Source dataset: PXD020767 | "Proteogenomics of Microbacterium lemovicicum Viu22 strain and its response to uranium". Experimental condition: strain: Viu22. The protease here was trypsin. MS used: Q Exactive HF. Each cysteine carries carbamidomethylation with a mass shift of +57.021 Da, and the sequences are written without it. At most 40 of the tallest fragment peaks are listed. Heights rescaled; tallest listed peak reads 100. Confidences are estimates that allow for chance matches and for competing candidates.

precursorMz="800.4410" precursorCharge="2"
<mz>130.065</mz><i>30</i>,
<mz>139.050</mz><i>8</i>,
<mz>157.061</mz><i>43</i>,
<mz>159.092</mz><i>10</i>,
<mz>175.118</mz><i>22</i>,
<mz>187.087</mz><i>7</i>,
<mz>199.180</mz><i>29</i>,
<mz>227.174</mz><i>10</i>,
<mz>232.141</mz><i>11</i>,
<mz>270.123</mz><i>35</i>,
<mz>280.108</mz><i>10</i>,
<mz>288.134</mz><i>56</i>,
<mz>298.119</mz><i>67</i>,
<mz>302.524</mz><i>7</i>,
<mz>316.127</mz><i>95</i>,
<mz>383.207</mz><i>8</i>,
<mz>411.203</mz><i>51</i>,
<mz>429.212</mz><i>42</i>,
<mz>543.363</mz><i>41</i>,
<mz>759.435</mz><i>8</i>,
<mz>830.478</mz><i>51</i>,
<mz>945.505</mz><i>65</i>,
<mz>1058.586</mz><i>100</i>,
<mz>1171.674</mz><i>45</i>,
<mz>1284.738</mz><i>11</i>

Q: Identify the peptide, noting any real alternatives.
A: EWLIIDATDVVLGR (prob. 99%)

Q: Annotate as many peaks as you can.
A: immonium W at 159.092; y1+ at 175.118; internal-LI-CO at 199.180; internal-LI at 227.174; y2+ at 232.141; a2+ at 288.134; b2-H2O+ at 298.119; b2+ at 316.127; b3-H2O+ at 411.203; b3+ at 429.212; y5+ at 543.363; y7+ at 759.435; y8+ at 830.478; y9+ at 945.505; y10+ at 1058.586; y11+ at 1171.674; y12+ at 1284.738

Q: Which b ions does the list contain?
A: b2 and b3.

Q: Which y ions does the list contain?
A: y1, y2, y5, y7, y8, y9, y10, y11 and y12.